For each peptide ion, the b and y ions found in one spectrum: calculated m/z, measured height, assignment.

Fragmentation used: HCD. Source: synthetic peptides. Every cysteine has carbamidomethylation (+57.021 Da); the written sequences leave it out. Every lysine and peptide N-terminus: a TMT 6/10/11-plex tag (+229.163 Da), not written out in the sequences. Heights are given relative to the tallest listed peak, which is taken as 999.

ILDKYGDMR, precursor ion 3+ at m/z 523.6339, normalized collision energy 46
175.119   430 y1; 306.159   999 y2; 343.254   140 b1; 421.186   10 y3; 456.338   70 b2; 464.815   70 b4++; 478.208   20 y4; 499.768   20 y6++; 546.347   10 b5++; 571.365   170 b3;
574.858   10 b6++; 632.371   50 b7++; 641.271   20 y5

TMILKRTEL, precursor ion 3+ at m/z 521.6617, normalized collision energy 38
132.102   224 y1; 261.145   20 y2; 331.218   326 b1; 362.192   41 y3; 438.279   61 y5++; 462.258   816 b2; 494.821   143 y6++; 518.293   82 y4; 523.346   999 b5++; 551.363   163 y7++;
575.342   652 b3; 616.884   306 y8++; 688.427   102 b4; 875.551   20 y5; 988.635   20 y6

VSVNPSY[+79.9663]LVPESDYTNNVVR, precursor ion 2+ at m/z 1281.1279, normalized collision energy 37
175.119   250 y1; 274.187   40 y2; 329.239   509 b1; 373.256   40 y3; 416.271   629 b2; 515.339   539 b3; 629.382   999 b4; 702.389   90 y6; 726.435   50 b5; 813.467   80 b6;
865.453   629 y7; 980.480   50 y8; 1056.496   90 b7; 1067.512   170 y9; 1169.581   180 b8; 1268.649   210 b9; 1293.607   789 y11; 1392.675   130 y12; 1505.759   90 y13; 1835.821   40 y15;
1932.874   110 y16

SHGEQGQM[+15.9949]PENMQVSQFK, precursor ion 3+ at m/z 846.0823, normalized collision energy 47
227.634   370 b2++; 256.145   280 b3++; 317.202   689 b1; 320.666   529 b4++; 376.276   999 y1; 384.696   619 b5++; 413.206   699 b6++; 454.261   849 b2; 477.236   410 b7++; 483.285   50 y6++;
511.283   519 b3; 523.344   729 y2; 550.753   70 b8++; 640.325   939 b4; 651.403   170 y3; 738.435   529 y4; 768.384   380 b5; 825.405   500 b6; 837.503   160 y5; 953.464   460 b7;
1100.499   30 b8

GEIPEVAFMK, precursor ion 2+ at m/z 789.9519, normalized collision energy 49
287.192   400 b1; 376.276   210 y1; 416.234   999 b2; 507.316   110 y2; 529.318   240 b3; 626.371   30 b4; 654.385   60 y3; 725.422   40 y4; 755.414   120 b5; 824.490   20 y5;
854.482   50 b6; 925.519   40 b7; 1050.586   20 y7

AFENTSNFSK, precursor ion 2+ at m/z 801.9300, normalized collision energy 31
301.207   999 b1; 376.276   869 y1; 448.276   480 b2; 463.308   729 y2; 577.318   759 b3; 610.376   360 y3; 691.361   340 b4; 724.419   789 y4; 792.409   280 b5; 811.451   629 y5;
879.441   180 b6; 912.499   370 y6; 993.484   300 b7; 1026.542   599 y7; 1140.552   260 b8; 1155.584   470 y8; 1227.584   240 b9; 1302.653   529 y9